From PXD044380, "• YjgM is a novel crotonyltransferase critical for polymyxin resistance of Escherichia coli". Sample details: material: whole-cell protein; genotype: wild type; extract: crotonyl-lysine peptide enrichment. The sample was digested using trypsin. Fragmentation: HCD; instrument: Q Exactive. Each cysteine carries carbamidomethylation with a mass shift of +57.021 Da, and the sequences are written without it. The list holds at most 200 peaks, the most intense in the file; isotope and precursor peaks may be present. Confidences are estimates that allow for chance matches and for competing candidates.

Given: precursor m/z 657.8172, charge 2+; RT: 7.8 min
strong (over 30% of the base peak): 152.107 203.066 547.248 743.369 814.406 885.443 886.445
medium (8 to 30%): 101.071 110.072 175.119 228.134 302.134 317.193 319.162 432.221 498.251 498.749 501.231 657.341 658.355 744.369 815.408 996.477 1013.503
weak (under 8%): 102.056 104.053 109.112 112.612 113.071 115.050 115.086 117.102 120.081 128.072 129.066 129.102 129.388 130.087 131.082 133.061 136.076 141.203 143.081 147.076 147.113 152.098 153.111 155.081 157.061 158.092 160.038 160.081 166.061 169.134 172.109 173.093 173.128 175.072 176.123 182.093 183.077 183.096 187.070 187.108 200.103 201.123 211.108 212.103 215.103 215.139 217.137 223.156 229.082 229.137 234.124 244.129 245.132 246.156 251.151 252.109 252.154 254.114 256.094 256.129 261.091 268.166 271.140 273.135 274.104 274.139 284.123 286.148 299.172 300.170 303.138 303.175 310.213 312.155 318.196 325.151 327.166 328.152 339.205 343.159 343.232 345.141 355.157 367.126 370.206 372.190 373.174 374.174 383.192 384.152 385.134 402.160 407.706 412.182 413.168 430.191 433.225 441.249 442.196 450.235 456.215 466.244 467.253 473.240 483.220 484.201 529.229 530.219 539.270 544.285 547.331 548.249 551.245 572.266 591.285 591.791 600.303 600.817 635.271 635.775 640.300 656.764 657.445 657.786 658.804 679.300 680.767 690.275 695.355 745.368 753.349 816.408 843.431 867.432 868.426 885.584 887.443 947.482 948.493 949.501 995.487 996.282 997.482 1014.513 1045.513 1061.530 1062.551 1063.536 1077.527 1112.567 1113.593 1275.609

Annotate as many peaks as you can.
Imm-Q = 101.07 | internal AA-CO = 115.09 | internal AA = 143.08 | y1-NH3 = 158.09 | internal QA-CO = 172.11 | a2 = 175.07 | y1 = 175.12 | y1 iso1 = 176.12 | internal DA = 187.07 | internal DV-CO = 187.11 | internal QA = 200.10 | b2 = 203.07 | internal DV = 215.10 | internal VQ = 228.13 | internal VQ iso1 = 229.14 | y2 = 246.16 | internal AK(cr) = 268.17 | internal QAA = 271.14 | a3 = 274.14 | b3-H2O = 284.12 | internal VQA = 299.17 | y3-NH3 = 300.17 | b3 = 302.13 | b3 iso1 = 303.14 | internal K(cr)D = 312.16 | y3 = 317.19 | y3 iso1 = 318.20 | internal AAK(cr) = 339.21 | internal DVQ = 343.16 | internal VQAA = 370.21 | y6++ = 372.19 | internal AK(cr)D = 383.19 | y7++ = 407.71 | b4-H2O = 412.18 | b4-NH3 = 413.17 | b4 = 430.19 | y4 = 432.22 | y4 iso1 = 433.23 | b5-H2O = 483.22 | b5-NH3 = 484.20 | y9-H2O++ = 498.25 | y9-H2O++ iso1 = 498.75 | b5 = 501.23 | y5-NH3 = 530.22 | y5 = 547.25 | y5 iso1 = 548.25 | b6 = 572.27 | y6 = 743.37 | y6 iso1 = 744.37 | y6 iso2 = 745.37 | y7 = 814.41 | y7 iso1 = 815.41 | y7 iso2 = 816.41 | y8-H2O = 867.43 | y8 = 885.44 | y8 iso1 = 886.45 | y8 iso2 = 887.44 | y9-H2O = 995.49 | y9-NH3 = 996.48 | y9-NH3 iso1 = 997.48 | y9 = 1013.50 | y9 iso1 = 1014.51 | y10 = 1112.57

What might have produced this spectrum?
* SDVQAAK(cr)DDAAR - 0.99